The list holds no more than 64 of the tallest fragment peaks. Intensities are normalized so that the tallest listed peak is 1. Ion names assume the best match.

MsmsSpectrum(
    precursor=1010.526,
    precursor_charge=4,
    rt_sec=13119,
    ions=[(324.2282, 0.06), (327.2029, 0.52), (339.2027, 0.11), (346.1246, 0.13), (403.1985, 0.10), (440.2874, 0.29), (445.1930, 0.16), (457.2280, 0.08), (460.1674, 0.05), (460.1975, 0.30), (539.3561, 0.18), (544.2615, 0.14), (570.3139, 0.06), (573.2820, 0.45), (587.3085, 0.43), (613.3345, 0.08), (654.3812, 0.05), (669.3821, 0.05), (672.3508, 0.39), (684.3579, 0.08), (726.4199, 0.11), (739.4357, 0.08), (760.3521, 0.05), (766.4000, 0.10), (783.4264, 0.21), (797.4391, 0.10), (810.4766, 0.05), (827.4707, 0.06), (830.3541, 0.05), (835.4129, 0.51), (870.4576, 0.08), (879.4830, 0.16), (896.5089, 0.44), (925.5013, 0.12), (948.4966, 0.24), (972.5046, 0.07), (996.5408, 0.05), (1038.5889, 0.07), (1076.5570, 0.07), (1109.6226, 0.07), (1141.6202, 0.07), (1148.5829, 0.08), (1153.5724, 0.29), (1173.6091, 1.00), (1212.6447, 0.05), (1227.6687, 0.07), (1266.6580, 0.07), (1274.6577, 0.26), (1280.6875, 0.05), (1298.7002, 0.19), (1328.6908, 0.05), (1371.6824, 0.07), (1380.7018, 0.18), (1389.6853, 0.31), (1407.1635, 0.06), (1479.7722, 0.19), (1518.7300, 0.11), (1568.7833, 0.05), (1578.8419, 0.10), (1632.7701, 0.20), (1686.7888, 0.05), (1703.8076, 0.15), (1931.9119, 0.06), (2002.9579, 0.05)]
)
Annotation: 1173.6091 y9; 327.2029 b3; 835.4129 y6; 573.2820 y4; 896.5089 b8; 587.3085 y9++; 672.3508 y5; 1389.6853 y11; 460.1975 y3; 440.2874 b4; 1274.6577 y10; 948.4966 y7; 783.4264 b7; 1632.7701 y13; 1298.7002 b12; 539.3561 b5; 879.4830 b8-NH3; 1703.8076 y14; 346.1246 internal EDT; 1518.7300 y12; 339.2027 internal PQL; 766.4000 b7-NH3; 403.1985 internal PSFA; 613.3345 internal PSFAPI; 457.2280 internal LVDE; 1371.6824 y11-H2O; 1227.6687 b11; 1076.5570 y8; 324.2282 internal PII; 1931.9119 y16; 1686.7888 y14-NH3; 2002.9579 y17; 654.3812 b6; 1280.6875 b12-H2O; 460.1674 internal NEDT
Possible identities: {"NLVLVDELPSFAPIITSQVADLANEDTPQLYVLC(nem)GR": "very high, 99%"}
PTMs: N-ethylmaleimide on C34; Molecular formula: C181H288N44O58S; Matched intensity: 74%; Protein: Splicing factor 3B subunit 3 (Sf3b3, Q9W0M7); Residues: 394-429; Stretches of unproven order: N1-V3, P9-F11, P13-V19, D21-L22, C34-R36

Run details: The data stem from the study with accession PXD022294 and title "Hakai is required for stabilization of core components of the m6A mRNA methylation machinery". Species of origin: Drosophila melanogaster. Recorded for this sample: strain: S2R+; material: cells; genotype: control knockdown (lacZ dsRNA). Cleaved with trypsin. The instrument was Q Exactive Plus, and the fragmentation method was HCD.